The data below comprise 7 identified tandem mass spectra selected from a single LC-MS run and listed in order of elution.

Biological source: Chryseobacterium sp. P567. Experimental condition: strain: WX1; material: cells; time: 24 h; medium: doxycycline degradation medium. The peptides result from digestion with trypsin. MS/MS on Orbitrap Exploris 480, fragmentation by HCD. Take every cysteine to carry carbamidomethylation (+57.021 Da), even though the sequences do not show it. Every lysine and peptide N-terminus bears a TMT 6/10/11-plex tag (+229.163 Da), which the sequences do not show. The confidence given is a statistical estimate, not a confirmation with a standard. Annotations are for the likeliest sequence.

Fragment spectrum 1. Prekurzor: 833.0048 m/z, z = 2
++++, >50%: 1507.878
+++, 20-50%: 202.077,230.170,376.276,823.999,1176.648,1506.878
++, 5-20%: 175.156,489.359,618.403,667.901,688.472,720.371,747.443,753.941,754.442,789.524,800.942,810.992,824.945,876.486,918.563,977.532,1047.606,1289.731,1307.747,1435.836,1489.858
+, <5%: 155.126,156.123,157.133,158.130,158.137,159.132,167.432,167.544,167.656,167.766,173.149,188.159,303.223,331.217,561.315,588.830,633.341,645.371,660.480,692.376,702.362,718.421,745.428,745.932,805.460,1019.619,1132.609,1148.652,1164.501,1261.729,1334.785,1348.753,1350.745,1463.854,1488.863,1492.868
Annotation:
376.276 y1
489.359 y2
618.403 y3
747.443 y4
876.486 y5
977.532 y6
1334.785 y7
667.901 y7^2+
331.217 b1
688.472 b2
789.524 b3
918.563 b4
1047.606 b5
1176.648 b6
588.830 b6^2+
1289.731 b7
645.371 b7^2+
303.223 a1
660.480 a2
1148.652 a6
823.999 parent-H2O^2+
230.170 intact tag
Top hit: TKTEEELK
Estimated confidence: 0.99
Alternative assignments: n/a
Modifications: only the fixed ones; Elemental formula: C65[13C]12H132N13[15N]3O23; Precursor error: -0.9 ppm; Backbone bonds with an ion: 7 of 7

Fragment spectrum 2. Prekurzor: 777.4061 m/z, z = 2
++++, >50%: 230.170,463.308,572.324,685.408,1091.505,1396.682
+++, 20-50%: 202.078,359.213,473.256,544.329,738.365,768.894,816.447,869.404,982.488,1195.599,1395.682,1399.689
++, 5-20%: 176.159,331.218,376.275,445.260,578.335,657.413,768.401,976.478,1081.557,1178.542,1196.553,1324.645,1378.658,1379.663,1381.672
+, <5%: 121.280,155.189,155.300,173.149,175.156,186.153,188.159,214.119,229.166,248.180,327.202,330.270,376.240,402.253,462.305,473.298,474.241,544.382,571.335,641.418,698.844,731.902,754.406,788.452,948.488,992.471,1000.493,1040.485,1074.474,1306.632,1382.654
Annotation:
376.275 y1
463.308 y2
578.335 y3
738.365 y4
869.404 y5
982.488 y6
1081.557 y7
1195.599 y8
359.213 b1
473.256 b2
572.324 b3
685.408 b4
816.447 b5
976.478 b6
1091.505 b7
1178.542 b8
1074.474 b7-NH3
331.218 a1
445.260 a2
544.329 a3
657.413 a4
788.452 a5
948.488 a6
768.401 parent-H2O^2+
768.894 parent-NH3^2+
214.119 internal NV
327.202 internal NVL
230.170 intact tag
Top hit: ENVLMCDSK
Estimated confidence: 0.99
Alternative assignments: n/a
Modifications: only the fixed ones; Elemental formula: C59[13C]8H114N14[15N]2O21S2; Precursor error: -1.2 ppm; Backbone bonds with an ion: 8 of 8

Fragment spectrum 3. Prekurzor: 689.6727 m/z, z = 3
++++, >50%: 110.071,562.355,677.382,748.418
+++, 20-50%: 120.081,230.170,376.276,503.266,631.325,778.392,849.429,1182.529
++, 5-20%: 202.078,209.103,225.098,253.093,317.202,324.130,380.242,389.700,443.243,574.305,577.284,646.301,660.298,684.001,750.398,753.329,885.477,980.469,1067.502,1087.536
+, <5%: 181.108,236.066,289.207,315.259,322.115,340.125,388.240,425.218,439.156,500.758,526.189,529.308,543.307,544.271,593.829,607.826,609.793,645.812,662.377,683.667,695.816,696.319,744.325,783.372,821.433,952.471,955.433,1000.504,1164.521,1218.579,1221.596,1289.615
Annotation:
376.276 y1
562.355 y2
677.382 y3
748.418 y4
885.477 y5
443.243 y5^2+
1000.504 y6
500.758 y6^2+
1087.536 y7
544.271 y7^2+
1218.579 y8
609.793 y8^2+
1289.615 y9
317.202 b1
388.240 b2
503.266 b3
574.305 b4
631.325 b5
778.392 b6
849.429 b7
980.469 b8
1067.502 b9
1182.529 b10
660.298 b11^2+
695.816 b12^2+
753.329 b13^2+
1164.521 b10-H2O
744.325 b13-H2O^2+
289.207 a1
750.398 a6
821.433 a7
952.471 a8
683.667 parent-H2O^3+
684.001 parent-NH3^3+
181.108 internal HA-CO
209.103 internal HA
225.098 internal DH-CO
253.093 internal DH
322.115 internal SDH-H2O
324.130 internal DHA
340.125 internal SDH
439.156 internal DHAD
110.071 H immonium
120.081 F immonium
230.170 intact tag
696.319 b12^2+ isotope
Top hit: SADAGFAMSDHADWK
Estimated confidence: 0.99
Alternative assignments: n/a
Modifications: only the fixed ones; Elemental formula: C85[13C]8H137N21[15N]2O28S; Precursor error: +1.4 ppm; Backbone bonds with an ion: 14 of 14

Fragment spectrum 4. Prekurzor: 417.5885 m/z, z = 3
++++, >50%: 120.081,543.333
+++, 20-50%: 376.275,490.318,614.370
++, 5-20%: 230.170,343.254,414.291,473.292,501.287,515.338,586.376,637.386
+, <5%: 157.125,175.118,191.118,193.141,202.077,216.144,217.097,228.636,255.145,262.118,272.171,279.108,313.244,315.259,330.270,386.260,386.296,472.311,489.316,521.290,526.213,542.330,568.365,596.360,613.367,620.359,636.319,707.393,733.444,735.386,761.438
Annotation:
376.275 y1
490.318 y2
637.386 y3
343.254 b1
414.291 b2
543.333 b3
614.370 b4
761.438 b5
472.311 y2-H2O
473.292 y2-NH3
620.359 y3-NH3
596.360 b4-H2O
315.259 a1
386.296 a2
515.338 a3
586.376 a4
733.444 a5
262.118 internal FN
120.081 F immonium
230.170 intact tag
Top hit: IAEAFNK
Estimated confidence: 0.99
Alternative assignments: n/a
Modifications: only the fixed ones; Elemental formula: C52[13C]8H97N11[15N]2O15; Precursor error: +0.0 ppm; Backbone bonds with an ion: 6 of 6

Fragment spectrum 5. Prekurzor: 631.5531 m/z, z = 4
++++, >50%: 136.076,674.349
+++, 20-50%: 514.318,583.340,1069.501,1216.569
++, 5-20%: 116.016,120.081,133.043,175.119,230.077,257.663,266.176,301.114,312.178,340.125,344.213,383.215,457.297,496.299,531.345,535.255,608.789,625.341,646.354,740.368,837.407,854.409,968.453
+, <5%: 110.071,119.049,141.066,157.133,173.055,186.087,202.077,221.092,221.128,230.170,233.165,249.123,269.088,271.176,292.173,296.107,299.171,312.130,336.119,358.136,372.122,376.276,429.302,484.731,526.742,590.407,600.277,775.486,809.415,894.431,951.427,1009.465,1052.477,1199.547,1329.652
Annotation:
175.119 y1
312.178 y2
383.215 y3
496.299 y4
625.341 y5
740.368 y6
854.409 y7
968.453 y8
484.731 y8^2+
1069.501 y9
535.255 y9^2+
1216.569 y10
608.789 y10^2+
1329.652 y11
344.213 b1
457.297 b2
514.318 b3
674.349 b4
837.407 b5
894.431 b6
1009.465 b7
951.427 y8-NH3
1052.477 y9-NH3
526.742 y9-NH3^2+
1199.547 y10-NH3
600.277 y10-NH3^2+
429.302 a2
646.354 a4
809.415 a5
173.055 internal GD
186.087 internal GGA
221.092 internal YG
221.128 internal FT-CO
230.077 internal ND
249.123 internal FT
299.171 internal GGAI
301.114 internal DGGA
336.119 internal YGD
110.071 H immonium
120.081 F immonium
133.043 C(cam) immonium
136.076 Y immonium
230.170 intact tag
Top hit: NLGCYGDGGAIFTNNDELAHR
Estimated confidence: 0.99
Alternative assignments: n/a
Modifications: only the fixed ones; Elemental formula: C104[13C]4H164N31[15N]O36S; Precursor error: +0.9 ppm; Backbone bonds with an ion: 18 of 20

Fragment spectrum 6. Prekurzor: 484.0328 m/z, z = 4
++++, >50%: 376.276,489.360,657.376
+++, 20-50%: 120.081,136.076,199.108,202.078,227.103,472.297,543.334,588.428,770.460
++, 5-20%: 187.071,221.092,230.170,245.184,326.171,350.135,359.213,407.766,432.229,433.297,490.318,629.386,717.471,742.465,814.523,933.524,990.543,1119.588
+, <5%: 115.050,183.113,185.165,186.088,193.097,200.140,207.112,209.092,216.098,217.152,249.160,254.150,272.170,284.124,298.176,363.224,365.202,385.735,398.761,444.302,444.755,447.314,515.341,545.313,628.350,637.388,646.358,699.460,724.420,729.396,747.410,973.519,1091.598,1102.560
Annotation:
376.276 y1
489.360 y2
245.184 y2^2+
588.428 y3
717.471 y4
814.523 y5
407.766 y5^2+
359.213 b1
472.297 b2
543.334 b3
657.376 b4
770.460 b5
933.524 b6
990.543 b7
1119.588 b8
699.460 y4-H2O
398.761 y5-H2O^2+
973.519 b7-NH3
1102.560 b8-NH3
444.302 a2
515.341 a3
629.386 a4
742.465 a5
1091.598 a8
186.088 internal AN
187.071 internal GE
193.097 internal YG-CO
199.108 internal EP-CO
209.092 internal EP-H2O
221.092 internal YG
227.103 internal EP
284.124 internal GEP
326.171 internal PEV
350.135 internal YGE
136.076 Y immonium
230.170 intact tag
Top hit: ELANIYGEPEVLK
Estimated confidence: 0.99
Alternative assignments: n/a
Modifications: only the fixed ones; Elemental formula: C83[13C]8H147N17[15N]2O26; Precursor error: +2.4 ppm; Backbone bonds with an ion: 12 of 12

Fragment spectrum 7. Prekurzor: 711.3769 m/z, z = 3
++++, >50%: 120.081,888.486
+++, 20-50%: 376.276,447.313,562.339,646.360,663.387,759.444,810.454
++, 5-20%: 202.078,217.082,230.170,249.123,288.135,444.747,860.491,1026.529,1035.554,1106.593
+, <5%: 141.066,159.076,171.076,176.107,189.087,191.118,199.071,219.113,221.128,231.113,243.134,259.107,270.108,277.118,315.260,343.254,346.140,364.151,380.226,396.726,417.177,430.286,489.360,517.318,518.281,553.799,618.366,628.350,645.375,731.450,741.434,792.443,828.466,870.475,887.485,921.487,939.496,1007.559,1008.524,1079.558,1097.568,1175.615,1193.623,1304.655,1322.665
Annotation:
376.276 y1
447.313 y2
562.339 y3
663.387 y4
810.454 y5
939.496 y6
1026.529 y7
1097.568 y8
343.254 b1
430.286 b2
517.318 b3
646.360 b4
759.444 b5
888.486 b6
1035.554 b7
1106.593 b8
1193.623 b9
1322.665 b10
645.375 y4-H2O
792.443 y5-H2O
396.726 y5-H2O^2+
921.487 y6-H2O
1008.524 y7-H2O
1079.558 y8-H2O
628.350 b4-H2O
741.434 b5-H2O
870.475 b6-H2O
1175.615 b9-H2O
1304.655 b10-H2O
315.260 a1
618.366 a4
731.450 a5
860.491 a6
1007.559 a7
141.066 internal AS-H2O
159.076 internal AS
189.087 internal SE-CO
191.118 internal FA-CO
199.071 internal SE-H2O
217.082 internal SE
219.113 internal FA
221.128 internal FT-CO
231.113 internal FT-H2O
243.134 internal EI
249.123 internal FT
259.107 internal EF-H2O
277.118 internal EF
346.140 internal SEF-H2O
364.151 internal SEF
120.081 F immonium
230.170 intact tag
Top hit: LSSEIEFASEFTDAK
Estimated confidence: 0.99
Alternative assignments: n/a
Modifications: only the fixed ones; Elemental formula: C90[13C]8H152N18[15N]2O32; Precursor error: -0.1 ppm; Backbone bonds with an ion: 14 of 14